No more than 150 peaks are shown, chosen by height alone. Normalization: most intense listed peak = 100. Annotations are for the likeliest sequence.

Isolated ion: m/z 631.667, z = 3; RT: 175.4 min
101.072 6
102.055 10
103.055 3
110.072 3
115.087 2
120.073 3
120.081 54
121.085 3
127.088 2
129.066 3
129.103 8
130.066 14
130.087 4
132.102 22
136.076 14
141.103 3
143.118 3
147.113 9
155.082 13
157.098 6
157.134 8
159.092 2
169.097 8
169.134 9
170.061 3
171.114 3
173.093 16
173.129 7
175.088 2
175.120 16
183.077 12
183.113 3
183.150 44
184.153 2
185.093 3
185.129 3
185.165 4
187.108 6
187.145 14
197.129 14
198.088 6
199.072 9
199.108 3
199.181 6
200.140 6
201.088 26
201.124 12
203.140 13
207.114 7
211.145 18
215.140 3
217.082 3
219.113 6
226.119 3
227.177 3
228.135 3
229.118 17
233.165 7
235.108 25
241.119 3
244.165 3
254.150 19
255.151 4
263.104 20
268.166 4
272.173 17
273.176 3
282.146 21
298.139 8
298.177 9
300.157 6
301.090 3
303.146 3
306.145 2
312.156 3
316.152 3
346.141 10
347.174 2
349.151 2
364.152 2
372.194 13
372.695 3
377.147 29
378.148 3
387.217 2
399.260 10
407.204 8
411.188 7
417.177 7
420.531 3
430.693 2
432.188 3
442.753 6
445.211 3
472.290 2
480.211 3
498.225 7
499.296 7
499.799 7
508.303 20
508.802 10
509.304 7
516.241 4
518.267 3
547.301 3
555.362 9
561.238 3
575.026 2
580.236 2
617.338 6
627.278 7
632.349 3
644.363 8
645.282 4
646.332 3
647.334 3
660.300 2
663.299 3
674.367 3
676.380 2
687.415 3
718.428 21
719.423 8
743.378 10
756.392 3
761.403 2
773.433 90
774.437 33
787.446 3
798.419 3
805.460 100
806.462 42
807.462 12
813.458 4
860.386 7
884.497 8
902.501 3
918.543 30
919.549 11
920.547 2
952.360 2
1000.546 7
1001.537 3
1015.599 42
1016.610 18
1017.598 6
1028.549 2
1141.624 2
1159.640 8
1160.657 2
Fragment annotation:
| m/z | ion |
|---|---|
| 805.460 | y7 |
| 120.081 | immonium F |
| 183.150 | internal-PL-CO |
| 1015.599 | y9 |
| 806.462 | y7 13C |
| 918.543 | y8 |
| 201.088 | b2 |
| 235.108 | internal-SF |
| 132.102 | y1 |
| 282.146 | b3-H2O |
| 718.428 | y6 |
| 508.303 | y9²⁺ |
| 1016.610 | y9 13C |
| 211.145 | internal-PL |
| 229.118 | internal-VE |
| 173.093 | a2 |
| 136.076 | immonium Y |
| 197.129 | internal-PV |
| 203.140 | y2 |
| 201.124 | internal-LS |
| 183.077 | b2-H2O |
| 807.462 | y7 13C2 |
| 919.549 | y8 13C |
| 346.141 | internal-ESF-H2O |
| 102.055 | a1 |
| 399.260 | y4 |
| 508.802 | y9²⁺ 13C |
| 169.134 | internal-PV-CO |
| 298.177 | internal-SPL |
| 555.362 | y5 |
| 199.072 | internal-ES-H2O |
| 298.139 | internal-VES-H2O |
| 407.204 | internal-SYR |
| 499.799 | y9-H2O²⁺ 13C |
| 860.386 | b9-H2O |
| 498.225 | b5-H2O |
| 173.129 | internal-LS-CO |
| 411.188 | b4-H2O |
| 499.296 | y9-H2O²⁺ |
| 207.114 | internal-SF-CO |
| 509.304 | y9²⁺ 13C2 |
| 300.157 | b3 |
| 101.072 | internal-AG-CO |
| 219.113 | internal-FA |
| 157.098 | internal-SP-CO |
| 268.166 | internal-PVA |
| 143.118 | internal-AV-CO |
| 316.152 | internal-VES |
| 217.082 | internal-ES |
| 171.114 | internal-AV |
| 185.129 | y2-H2O |
| 185.093 | internal-SP |
| 183.113 | internal-LS-H2O |
| 787.446 | y7-H2O |
| 121.085 | immonium F 13C |
| 129.066 | internal-AG |
| 663.299 | b6 |
| 920.547 | y8 13C2 |
| 364.152 | internal-ESF |
| 306.145 | internal-SFA |
| 184.153 | internal-PL-CO 13C |
Suggested sequence: EAVESFAGSPLSYRPVAI
Probability: 99%
Modifications: none; Molecular formula: C86H133N21O27; Calculated mass: 1891.9680 Da; Bond coverage: 11 of 17; Precursor neutral mass: 1891.979 Da; Residues whose order the peaks leave open: E1-A2, E4-F6, A7-S9, P15-V16

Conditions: Organism of origin: Homo sapiens. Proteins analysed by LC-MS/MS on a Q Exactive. Recorded for this sample: method: Q Exactive, LC-MS/MS. Precursor fragmentation: HCD.